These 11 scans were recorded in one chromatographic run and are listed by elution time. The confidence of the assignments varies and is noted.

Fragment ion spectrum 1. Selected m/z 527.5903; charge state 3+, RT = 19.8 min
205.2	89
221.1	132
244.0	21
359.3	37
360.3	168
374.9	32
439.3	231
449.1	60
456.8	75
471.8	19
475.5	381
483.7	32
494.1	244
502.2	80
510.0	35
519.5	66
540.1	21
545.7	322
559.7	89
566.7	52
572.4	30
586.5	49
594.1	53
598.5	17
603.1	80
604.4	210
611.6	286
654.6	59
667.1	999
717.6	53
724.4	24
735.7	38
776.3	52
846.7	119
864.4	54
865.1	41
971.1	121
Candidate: TFKDDKELEN(+0.98)GQR (0.98)
Error: +0.8 ppm
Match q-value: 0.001
Fragment assignments:
y3 +GQR: 360.3
y4 +N(+0.98): 475.5
y5 +E: 604.4
y7 +EL: 846.7
y9²⁺ +DK: 545.7
y11²⁺ +KD: 667.1
y12³⁺ +F: 494.1
b6: 735.7
b7 +E: 864.4
b10²⁺ +LEN(+0.98): 611.6
y5-H2O: 586.5
y10-H2O²⁺: 594.1
y11-H2O³⁺: 439.3
a2: 221.1

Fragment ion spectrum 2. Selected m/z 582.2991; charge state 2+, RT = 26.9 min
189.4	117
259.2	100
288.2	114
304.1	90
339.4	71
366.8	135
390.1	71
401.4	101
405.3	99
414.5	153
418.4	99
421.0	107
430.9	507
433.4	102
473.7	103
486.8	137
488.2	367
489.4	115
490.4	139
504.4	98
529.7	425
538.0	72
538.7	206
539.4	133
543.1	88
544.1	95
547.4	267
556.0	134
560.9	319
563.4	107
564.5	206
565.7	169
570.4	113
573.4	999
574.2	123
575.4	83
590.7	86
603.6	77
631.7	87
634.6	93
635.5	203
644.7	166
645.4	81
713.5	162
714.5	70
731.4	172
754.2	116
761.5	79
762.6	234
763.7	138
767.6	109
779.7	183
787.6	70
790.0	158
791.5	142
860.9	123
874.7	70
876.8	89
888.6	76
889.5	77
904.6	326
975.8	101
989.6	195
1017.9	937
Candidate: STDESDRLLK (0.99)
Error: +0.6 ppm
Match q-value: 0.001
Source protein: Chaperone protein ClpC1, chloroplastic (CLPC1, Q9FI56)
Fragment assignments:
y4: 529.7
y5 +D: 644.7
y7 +ES: 860.9
y7²⁺: 430.9
y8 +D: 975.8
b2 +ST: 189.4
b4 +DE: 433.4
b6 +SD: 635.5
b7 +R: 791.5
b8 +L: 904.6
b9 +L: 1017.9
precursor-H2O²⁺: 573.4

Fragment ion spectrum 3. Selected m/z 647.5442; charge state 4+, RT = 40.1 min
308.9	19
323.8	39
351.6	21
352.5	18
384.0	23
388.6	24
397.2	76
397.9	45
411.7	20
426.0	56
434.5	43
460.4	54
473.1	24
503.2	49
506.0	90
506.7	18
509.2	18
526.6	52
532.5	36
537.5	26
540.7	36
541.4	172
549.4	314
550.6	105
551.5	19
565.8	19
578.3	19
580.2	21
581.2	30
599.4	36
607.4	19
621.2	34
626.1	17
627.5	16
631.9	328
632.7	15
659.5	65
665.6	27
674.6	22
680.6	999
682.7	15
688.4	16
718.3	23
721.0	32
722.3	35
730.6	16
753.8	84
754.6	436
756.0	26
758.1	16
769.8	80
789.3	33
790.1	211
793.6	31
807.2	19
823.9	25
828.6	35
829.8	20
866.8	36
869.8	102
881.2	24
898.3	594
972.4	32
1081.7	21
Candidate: no peptide assigned

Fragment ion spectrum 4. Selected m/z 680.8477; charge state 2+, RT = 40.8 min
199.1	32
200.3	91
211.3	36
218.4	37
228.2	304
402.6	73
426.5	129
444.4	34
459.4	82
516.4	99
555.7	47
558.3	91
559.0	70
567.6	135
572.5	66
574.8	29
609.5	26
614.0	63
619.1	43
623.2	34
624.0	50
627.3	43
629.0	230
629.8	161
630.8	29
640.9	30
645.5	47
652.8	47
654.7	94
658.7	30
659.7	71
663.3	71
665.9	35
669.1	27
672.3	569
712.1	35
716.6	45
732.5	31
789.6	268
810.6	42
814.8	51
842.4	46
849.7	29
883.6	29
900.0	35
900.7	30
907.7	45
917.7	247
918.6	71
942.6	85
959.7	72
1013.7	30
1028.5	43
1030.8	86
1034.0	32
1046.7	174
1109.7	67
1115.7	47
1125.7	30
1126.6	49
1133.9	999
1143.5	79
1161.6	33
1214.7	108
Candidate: NLSQ(+0.98)QC(+57.02)LNALAK (0.90) / NLSQQ(+0.98)C(+57.02)LNALAK (0.05)
Too few site-determining ions to place the modification firmly.
Error: -0.6 ppm
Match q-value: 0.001
Fragment assignments under the best match:
y2 +AK: 218.4
y5 +NAL: 516.4
y7 +C(+57.02)L: 789.6
y8 +Q: 917.7
y8²⁺: 459.4
y9 +Q(+0.98): 1046.7
y10 +S: 1133.9
y10²⁺: 567.6
y11²⁺ +L: 624.0
b2 +NL: 228.2
b4 +SQ(+0.98): 444.4
b5 +Q: 572.5
b6 +C(+57.02): 732.5
b8 +LN: 959.7
b9 +A: 1030.8
b11 +LA: 1214.7
b2-NH3: 211.3
b4-H2O: 426.5
b8-NH3: 942.6
b10-H2O: 1125.7
b10-NH3: 1126.6
a2 or y2-H2O: 200.3
precursor-H2O²⁺: 672.3
y8 isotope: 918.6

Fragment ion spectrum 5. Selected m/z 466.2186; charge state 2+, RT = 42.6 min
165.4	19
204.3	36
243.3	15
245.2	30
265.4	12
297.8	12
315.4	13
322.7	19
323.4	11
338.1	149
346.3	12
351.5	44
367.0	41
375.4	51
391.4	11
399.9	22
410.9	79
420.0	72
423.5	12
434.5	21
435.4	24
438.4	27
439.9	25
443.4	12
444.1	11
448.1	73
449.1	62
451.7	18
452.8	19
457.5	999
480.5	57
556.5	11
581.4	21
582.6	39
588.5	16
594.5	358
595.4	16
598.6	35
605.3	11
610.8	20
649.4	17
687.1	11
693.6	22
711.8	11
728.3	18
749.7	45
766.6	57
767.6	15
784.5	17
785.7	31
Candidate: FW(+3.99)NEFGK (0.90)
Error: -1.0 ppm
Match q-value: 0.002
Fragment assignments:
y2 +GK: 204.3
y3 +F: 351.5
y4 +E: 480.5
y5 +N: 594.5
b2 +FW(+3.99): 338.1
b4 +NE: 581.4
y6-H2O: 766.6
b3-H2O: 434.5
b3-NH3: 435.4
precursor-H2O²⁺: 457.5
y5 isotope: 595.4
y6-H2O isotope: 767.6

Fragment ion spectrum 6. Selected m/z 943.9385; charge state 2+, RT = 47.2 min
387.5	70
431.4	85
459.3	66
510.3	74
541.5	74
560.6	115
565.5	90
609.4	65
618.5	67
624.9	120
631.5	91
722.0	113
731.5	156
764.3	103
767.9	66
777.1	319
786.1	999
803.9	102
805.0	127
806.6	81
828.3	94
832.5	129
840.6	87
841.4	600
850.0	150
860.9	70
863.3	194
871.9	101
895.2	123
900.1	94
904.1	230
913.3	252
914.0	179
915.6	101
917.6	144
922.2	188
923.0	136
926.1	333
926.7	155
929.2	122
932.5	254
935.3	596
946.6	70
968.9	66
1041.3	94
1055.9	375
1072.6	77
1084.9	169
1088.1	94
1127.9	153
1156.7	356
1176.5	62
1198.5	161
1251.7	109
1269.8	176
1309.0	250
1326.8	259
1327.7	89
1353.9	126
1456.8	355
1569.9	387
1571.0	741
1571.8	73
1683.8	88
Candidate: TSQPFGLTSGEEAELGGGK with a sodium ion in place of a proton (+21.982 Da); the site is not settled (0.90)
Fragment assignments:
y5: 431.4
y6 +E: 560.6
y7 +A: 631.5
y12: 1156.7
y13 +L: 1269.8
y14 +G: 1326.8
y16 +PF: 1571.0
y16²⁺: 786.1
y17²⁺ +Q: 850.0
b6: 618.5
b7 +L: 731.5
b8 +T: 832.5
b14: 1456.8
b15 +L: 1569.9
b17 +GG: 1683.8
y13-H2O: 1251.7
y16-H2O²⁺: 777.1
precursor-H2O²⁺: 935.3

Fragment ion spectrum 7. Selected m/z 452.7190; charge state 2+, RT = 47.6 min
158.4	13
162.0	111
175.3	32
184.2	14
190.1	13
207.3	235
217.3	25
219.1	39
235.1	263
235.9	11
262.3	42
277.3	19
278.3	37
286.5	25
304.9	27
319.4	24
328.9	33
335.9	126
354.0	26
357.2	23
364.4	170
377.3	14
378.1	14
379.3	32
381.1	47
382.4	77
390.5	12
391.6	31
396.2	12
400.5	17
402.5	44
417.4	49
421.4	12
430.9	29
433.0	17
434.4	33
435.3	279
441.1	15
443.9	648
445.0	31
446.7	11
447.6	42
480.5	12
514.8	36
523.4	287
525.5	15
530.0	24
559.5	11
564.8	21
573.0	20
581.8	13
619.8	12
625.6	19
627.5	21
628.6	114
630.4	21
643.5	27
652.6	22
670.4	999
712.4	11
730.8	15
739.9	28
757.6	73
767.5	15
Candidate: FSFAW(+3.99)SR (0.90)
Error: -0.5 ppm
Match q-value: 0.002
Fragment assignments:
y1 +R: 175.3
y2 +S: 262.3
y4 +AW(+3.99): 523.4
y5 +F: 670.4
y5²⁺: 335.9
y6²⁺ +S: 379.3
b2 +FS: 235.1
b3 +F: 382.4
b5 +AW(+3.99): 643.5
y3-H2O: 434.4
b2-H2O: 217.3
b3-H2O: 364.4
a2: 207.3
b4-H2O or y3-NH3: 435.3
precursor-H2O²⁺: 443.9

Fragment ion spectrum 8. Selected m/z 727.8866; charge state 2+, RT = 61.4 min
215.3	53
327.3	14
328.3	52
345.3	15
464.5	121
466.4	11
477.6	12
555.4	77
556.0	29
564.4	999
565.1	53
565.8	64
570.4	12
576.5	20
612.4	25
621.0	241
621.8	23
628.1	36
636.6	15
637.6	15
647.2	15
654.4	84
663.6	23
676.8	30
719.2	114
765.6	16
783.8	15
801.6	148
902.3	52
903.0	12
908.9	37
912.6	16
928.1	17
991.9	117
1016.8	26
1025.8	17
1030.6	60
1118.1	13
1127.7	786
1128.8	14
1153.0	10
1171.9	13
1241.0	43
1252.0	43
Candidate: TLLPQTFW(+3.99)PYGK (0.90)
Error: -1.3 ppm
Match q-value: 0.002
Fragment assignments:
y4: 464.5
y8: 1030.6
y9 +P: 1127.7
y9²⁺: 564.4
y10 +L: 1241.0
y10²⁺: 621.0
b2 +TL: 215.3
b3 +L: 328.3
b8: 991.9
b10 +PY: 1252.0
y5 or b6: 654.4
y6 or b7: 801.6
precursor-H2O²⁺: 719.2
y9 isotope: 1128.8

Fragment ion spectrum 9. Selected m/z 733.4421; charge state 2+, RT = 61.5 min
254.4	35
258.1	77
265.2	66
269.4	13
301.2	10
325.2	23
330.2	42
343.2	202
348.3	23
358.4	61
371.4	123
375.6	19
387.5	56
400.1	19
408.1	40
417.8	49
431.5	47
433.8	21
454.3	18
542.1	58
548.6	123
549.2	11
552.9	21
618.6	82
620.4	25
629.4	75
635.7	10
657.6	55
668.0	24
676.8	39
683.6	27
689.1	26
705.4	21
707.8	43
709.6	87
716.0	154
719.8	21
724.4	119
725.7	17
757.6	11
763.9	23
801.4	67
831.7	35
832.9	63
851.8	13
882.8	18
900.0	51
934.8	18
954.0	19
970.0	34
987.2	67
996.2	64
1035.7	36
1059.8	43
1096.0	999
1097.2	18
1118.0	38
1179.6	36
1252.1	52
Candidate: unknown

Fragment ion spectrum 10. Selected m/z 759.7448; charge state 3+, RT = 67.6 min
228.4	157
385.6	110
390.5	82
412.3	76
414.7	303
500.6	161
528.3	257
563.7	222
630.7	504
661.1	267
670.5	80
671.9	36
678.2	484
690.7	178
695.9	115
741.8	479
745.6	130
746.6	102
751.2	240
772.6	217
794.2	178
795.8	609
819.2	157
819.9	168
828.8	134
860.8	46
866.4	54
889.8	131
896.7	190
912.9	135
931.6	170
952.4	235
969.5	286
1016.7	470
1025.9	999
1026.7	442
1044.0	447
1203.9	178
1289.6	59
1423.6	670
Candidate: VQFSDLW(+3.99)DQKDGIAAVVLLR (0.35) / something unlisted (0.65)
Fragment assignments:
y4: 500.6
y6 +AV: 670.5
y7 +A: 741.8
y17²⁺: 952.4
y18²⁺ +F: 1025.9
b2 +VQ: 228.4
b16²⁺: 889.8
b14-H2O²⁺: 795.8
b6 or y13-H2O²⁺: 690.7

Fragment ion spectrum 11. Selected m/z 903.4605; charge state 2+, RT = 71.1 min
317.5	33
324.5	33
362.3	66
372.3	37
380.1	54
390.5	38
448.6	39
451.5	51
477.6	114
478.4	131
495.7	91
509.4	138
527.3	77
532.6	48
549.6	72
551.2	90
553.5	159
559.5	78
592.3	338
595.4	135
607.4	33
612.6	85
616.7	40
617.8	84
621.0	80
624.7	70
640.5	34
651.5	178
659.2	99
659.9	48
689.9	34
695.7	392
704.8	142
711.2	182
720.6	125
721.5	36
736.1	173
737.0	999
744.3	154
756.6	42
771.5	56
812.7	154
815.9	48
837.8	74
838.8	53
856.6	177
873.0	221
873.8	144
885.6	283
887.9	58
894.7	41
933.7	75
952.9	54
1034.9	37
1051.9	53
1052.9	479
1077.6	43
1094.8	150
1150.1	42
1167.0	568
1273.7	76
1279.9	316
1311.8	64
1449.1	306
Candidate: not identified

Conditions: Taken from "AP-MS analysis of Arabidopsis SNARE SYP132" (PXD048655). Sample organism: Arabidopsis thaliana. Conditions of this sample: material: plasma membrane fraction, GFP-trap co-immunoprecipitate. Digestion of the proteins employed trypsin. Instrument used: LTQ Orbitrap Elite. Fragmentation used: CID. Fragment m/z values are accurate only to about 0.5.